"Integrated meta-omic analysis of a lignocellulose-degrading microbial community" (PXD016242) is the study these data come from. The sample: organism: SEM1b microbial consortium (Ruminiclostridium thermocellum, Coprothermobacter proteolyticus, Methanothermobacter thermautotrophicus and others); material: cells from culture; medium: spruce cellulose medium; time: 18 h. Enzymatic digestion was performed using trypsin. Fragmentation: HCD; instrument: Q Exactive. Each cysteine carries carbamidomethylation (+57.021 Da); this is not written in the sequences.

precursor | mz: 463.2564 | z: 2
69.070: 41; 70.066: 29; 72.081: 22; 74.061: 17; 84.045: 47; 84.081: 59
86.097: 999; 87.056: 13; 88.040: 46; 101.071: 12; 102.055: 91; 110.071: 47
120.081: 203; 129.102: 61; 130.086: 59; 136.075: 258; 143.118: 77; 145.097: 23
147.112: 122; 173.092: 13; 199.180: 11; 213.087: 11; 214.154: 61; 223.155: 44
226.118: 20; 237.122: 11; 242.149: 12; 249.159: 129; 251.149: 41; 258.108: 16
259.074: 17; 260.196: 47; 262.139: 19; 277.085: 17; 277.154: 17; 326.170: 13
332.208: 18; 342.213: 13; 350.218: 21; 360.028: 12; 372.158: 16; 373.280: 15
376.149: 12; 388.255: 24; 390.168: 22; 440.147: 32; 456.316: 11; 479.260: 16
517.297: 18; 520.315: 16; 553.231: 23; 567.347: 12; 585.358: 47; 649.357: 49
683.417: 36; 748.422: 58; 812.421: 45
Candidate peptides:
1. IYEM[+15.9949]LIK: near certain
Formula: C43H72N8O12S; Precursor mass error: -0.9 ppm; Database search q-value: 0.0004; From protein: Glycine--tRNA ligase (glyQS, A3DF15); Stretches of unproven order: none
Assigned peaks:
84.045 immonium E-H2O
84.081 immonium K-NH3
86.097 immonium L/I
102.055 immonium E
129.102 y1-H2O
130.086 y1-NH3
136.075 immonium Y
147.112 y1
249.159 a2
259.074 internal EM[+15.9949]-H2O
260.196 y2
277.085 internal EM[+15.9949]
277.154 b2
372.158 internal EM[+15.9949]L-H2O
373.280 y3
390.168 internal EM[+15.9949]L
440.147 internal YEM[+15.9949]
456.316 y4-CH4SO
520.315 y4
553.231 b4
585.358 y5-CH4SO
649.357 y5
748.422 y6-CH4SO
812.421 y6